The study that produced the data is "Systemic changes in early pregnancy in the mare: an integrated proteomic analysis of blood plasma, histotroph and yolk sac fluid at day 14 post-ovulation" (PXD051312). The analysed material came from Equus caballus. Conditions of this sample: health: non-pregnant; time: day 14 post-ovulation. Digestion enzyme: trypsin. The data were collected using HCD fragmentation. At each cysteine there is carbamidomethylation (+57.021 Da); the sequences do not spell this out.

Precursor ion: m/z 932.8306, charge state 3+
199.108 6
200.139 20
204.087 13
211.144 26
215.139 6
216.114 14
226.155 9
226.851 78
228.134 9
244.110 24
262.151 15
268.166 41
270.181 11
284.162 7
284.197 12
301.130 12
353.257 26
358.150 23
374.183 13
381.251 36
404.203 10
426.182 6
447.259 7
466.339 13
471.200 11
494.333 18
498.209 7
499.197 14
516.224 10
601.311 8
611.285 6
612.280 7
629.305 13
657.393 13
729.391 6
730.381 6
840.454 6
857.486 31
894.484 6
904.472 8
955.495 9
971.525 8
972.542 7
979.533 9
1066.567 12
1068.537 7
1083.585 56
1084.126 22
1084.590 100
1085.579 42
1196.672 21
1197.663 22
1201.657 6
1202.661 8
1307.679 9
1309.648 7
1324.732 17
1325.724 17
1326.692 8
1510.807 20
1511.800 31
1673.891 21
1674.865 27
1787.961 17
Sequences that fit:
* SAGWNIPIGLLYWQ[Deamidated]LPEPRESLQK (85%)
* other (15%)
PTMs: deamidation on Q14
Chemical formula: C131H198N32O36
Calculated mass: 2795.4647 Da
Mass error: +1.9 ppm
Share of listed intensity explained: 45%
Backbone bonds with an ion: 10 of 23
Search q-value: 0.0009
Precursor neutral mass: 2795.470 Da
Residues whose order the peaks leave open: S1-N5, P7-I8, G9-L10, P16-E17, P18-K24
Ion assignments:
199.108 6 none
200.139 20 none
204.087 13 none
211.144 26 none
215.139 6 none
216.114 14 none
226.155 9 none
226.851 78 none
228.134 9 none
244.110 24 none
262.151 15 none
268.166 41 internal PIG
270.181 11 none
284.162 7 none
284.197 12 internal IGL
301.130 12 none
353.257 26 none
358.150 23 none
374.183 13 none
381.251 36 internal IPIG
404.203 10 none
426.182 6 none
447.259 7 none
466.339 13 none
471.200 11 none
494.333 18 none
498.209 7 b5-H2O+
499.197 14 b5-NH3+
516.224 10 b5+
601.311 8 a6+
611.285 6 b6-H2O+
612.280 7 b6-NH3+
629.305 13 b6+
657.393 13 none
729.391 6 none
730.381 6 none
840.454 6 y7-NH3+
857.486 31 y7+
894.484 6 y14++
904.472 8 none
955.495 9 none
971.525 8 none
972.542 7 none
979.533 9 y16++
1066.567 12 y9-NH3+
1068.537 7 none
1083.585 56 y9+
1084.126 22 none
1084.590 100 y18++
1085.579 42 none
1196.672 21 y10+
1197.663 22 none
1201.657 6 none
1202.661 8 none
1307.679 9 y11-H2O+
1309.648 7 none
1324.732 17 none
1325.724 17 y11+
1326.692 8 none
1510.807 20 none
1511.800 31 y12+
1673.891 21 none
1674.865 27 y13+
1787.961 17 y14+